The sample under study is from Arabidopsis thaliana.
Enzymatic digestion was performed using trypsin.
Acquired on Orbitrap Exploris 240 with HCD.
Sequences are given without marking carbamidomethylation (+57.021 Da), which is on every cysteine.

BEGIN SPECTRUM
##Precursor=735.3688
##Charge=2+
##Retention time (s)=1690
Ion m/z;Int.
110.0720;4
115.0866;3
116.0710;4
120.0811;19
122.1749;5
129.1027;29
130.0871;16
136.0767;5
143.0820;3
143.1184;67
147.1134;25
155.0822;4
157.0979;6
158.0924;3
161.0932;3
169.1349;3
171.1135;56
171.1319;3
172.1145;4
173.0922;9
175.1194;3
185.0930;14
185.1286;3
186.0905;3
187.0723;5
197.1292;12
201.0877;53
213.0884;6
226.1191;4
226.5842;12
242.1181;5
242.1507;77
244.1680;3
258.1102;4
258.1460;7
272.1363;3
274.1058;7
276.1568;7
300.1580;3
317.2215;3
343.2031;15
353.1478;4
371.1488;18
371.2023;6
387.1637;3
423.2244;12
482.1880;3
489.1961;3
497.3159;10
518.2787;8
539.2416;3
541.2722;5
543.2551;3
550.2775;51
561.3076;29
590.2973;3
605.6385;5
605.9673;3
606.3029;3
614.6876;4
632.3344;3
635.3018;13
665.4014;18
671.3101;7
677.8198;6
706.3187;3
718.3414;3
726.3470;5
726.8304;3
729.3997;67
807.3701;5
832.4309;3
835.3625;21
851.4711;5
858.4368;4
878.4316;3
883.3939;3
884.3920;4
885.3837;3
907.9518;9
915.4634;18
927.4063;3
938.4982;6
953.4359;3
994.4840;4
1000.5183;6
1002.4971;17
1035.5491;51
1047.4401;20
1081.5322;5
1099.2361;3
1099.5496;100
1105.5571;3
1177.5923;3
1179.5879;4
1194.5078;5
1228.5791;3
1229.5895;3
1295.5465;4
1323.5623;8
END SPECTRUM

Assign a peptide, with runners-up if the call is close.
GIAEPSGEPAPM[+15.9949]GLK (almost certain, 98%)

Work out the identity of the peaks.
  129.10 y1-H2O
  130.09 y1-NH3
  143.12 a2
  147.11 y1
  157.10 int(PS-CO)
  171.11 b2
  172.11 b2 13C
  173.09 int(AE-CO)
  185.09 int(PS)
  185.13 int(IA)
  187.07 int(GE)
  201.09 int(AE)
  242.15 b3
  274.11 int(SGE)
  317.22 y3
  518.28 y11-CH4SO++
  541.27 y11-H2O++
  550.28 y11++
  561.31 y5
  665.40 y7-CH4SO
  729.40 y7
  858.44 y8
  915.46 y9
  938.50 y10-CH4SO
  1002.50 y10
  1035.55 y11-CH4SO
  1081.53 y11-H2O
  1099.55 y11

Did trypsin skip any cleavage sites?
Zero.